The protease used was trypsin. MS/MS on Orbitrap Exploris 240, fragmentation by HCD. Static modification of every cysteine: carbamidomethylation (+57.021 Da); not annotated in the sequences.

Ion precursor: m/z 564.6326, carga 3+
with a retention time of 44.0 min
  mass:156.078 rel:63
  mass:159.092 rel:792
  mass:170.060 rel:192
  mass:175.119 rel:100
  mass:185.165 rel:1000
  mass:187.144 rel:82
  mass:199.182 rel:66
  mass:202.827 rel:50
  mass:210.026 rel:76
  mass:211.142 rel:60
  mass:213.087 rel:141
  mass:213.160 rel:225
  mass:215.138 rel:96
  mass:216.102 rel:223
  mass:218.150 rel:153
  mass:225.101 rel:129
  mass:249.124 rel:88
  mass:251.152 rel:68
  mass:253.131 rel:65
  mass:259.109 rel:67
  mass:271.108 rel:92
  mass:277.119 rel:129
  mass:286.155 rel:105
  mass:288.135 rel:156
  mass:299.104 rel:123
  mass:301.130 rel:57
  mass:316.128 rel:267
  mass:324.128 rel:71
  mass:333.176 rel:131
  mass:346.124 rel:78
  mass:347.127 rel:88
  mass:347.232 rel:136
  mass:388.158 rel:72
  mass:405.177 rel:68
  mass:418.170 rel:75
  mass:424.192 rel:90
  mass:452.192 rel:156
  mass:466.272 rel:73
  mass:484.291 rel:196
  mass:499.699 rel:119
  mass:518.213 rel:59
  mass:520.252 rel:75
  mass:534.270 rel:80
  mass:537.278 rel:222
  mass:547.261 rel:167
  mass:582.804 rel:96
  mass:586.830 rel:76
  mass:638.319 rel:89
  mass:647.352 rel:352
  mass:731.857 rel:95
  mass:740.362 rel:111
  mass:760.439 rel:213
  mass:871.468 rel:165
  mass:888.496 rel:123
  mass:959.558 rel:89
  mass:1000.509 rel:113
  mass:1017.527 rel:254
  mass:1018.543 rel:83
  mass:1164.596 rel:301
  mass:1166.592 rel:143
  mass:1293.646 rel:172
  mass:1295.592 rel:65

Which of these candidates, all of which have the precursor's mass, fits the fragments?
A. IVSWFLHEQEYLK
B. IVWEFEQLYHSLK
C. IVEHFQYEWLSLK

Answer: B
Looking at matched b and y ions, we get 2 for A, 11 for B and 3 for C.

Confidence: firm, 99%
Peak assignments:
347.232 y(3)+ +SLK
484.291 y(4)+ +H
647.352 y(5)+ +Y
760.439 y(6)+ +L
888.496 y(7)+ +Q
1017.527 y(8)+ +E
1164.596 y(9)+ +F
582.804 y(9)++
1293.646 y(10)+ +E
740.362 y(11)++ +W
213.160 b(2)+ +IV
466.272 y(4)-H2O+
871.468 y(7)-NH3+
1000.509 y(8)-NH3+
638.319 y(10)-H2O++
731.857 y(11)-NH3++
185.165 a(2)+
249.124 internal-EF-CO
259.109 internal-EF-H2O
277.119 internal-EF
286.155 internal-VW
288.135 internal-WE-CO
301.130 internal-YH
316.128 internal-WE
405.177 internal-FEQ
159.092 imm(W)